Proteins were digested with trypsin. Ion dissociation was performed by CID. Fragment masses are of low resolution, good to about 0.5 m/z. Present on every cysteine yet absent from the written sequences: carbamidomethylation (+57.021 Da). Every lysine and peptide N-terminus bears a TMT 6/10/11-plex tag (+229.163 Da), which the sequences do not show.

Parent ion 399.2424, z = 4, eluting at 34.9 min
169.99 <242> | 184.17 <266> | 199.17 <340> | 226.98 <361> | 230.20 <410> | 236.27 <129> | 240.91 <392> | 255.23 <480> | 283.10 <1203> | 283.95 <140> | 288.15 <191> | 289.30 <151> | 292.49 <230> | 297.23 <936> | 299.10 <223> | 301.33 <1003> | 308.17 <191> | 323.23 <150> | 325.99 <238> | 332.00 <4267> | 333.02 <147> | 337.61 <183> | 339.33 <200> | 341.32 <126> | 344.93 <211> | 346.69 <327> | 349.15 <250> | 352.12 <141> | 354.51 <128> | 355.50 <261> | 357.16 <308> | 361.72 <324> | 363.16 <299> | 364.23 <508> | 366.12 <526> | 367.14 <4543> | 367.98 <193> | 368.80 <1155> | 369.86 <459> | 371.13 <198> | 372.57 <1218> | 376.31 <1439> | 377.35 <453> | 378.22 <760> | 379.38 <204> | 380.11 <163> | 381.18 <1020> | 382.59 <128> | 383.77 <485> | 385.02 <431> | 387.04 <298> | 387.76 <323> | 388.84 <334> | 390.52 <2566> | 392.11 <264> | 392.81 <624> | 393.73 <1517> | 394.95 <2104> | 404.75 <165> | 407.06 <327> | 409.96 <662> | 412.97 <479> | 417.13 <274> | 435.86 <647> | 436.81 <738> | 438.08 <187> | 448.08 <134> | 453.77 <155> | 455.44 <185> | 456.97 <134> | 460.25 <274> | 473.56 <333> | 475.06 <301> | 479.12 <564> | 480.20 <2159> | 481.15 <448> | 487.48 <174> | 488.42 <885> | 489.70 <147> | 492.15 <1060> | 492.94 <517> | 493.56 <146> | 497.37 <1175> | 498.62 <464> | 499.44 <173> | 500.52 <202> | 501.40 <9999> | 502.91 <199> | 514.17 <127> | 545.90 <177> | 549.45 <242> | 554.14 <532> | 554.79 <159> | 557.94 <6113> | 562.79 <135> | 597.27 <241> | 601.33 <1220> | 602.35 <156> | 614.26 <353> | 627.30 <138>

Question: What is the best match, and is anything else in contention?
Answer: HLLERDPQK
ID confidence: confident, 99%

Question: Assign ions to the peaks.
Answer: {"297.23": "b(3)++", "301.33": "y(3)++", "332.00": "b(6)+++", "367.14": "b(1)+", "367.98": "b(1)+ M+1", "376.31": "y(1)+", "377.35": "y(1)+ M+1", "394.95": "p-H2O++++", "480.20": "b(2)+", "481.15": "b(2)+ M+1", "488.42": "b(6)-H2O++", "497.37": "b(6)++", "501.40": "y(6)++", "557.94": "y(7)++", "601.33": "y(3)+", "602.35": "y(3)+ M+1"}

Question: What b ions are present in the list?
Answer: b1, b2, b3 and b6.

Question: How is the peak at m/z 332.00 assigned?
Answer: The annotation at m/z 332.00 is b(6)+++, which stands for the first 6 residues (HLLERD), charge 3+.

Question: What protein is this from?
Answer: Calcium/calmodulin-dependent protein kinase type 1B (Pnck, Q9QYK9), residues 249 to 257.

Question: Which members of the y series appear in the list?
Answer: y1, y3, y6 and y7.